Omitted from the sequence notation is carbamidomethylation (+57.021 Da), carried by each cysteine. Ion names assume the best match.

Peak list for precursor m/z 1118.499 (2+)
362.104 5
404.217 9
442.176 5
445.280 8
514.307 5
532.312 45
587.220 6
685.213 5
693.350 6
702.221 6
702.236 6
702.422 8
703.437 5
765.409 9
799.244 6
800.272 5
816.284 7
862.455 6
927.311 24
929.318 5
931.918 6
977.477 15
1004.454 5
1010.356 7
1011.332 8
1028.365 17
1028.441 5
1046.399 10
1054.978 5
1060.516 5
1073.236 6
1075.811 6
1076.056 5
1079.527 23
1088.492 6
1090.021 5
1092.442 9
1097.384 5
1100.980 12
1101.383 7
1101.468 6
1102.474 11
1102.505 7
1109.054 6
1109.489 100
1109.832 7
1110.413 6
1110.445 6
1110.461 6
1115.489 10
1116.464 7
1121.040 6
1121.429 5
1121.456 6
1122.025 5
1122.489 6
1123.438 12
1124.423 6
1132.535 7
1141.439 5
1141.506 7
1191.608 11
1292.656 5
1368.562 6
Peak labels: no ion series assigned
Rank 1: no reliable match
Neutral mass: 2234.983 Da

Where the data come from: Sample: Adineta vaga. Conditions of this sample: material: whole animal soluble protein extract. Protein cleavage by trypsin. Instrument for these spectra: timsTOF Pro.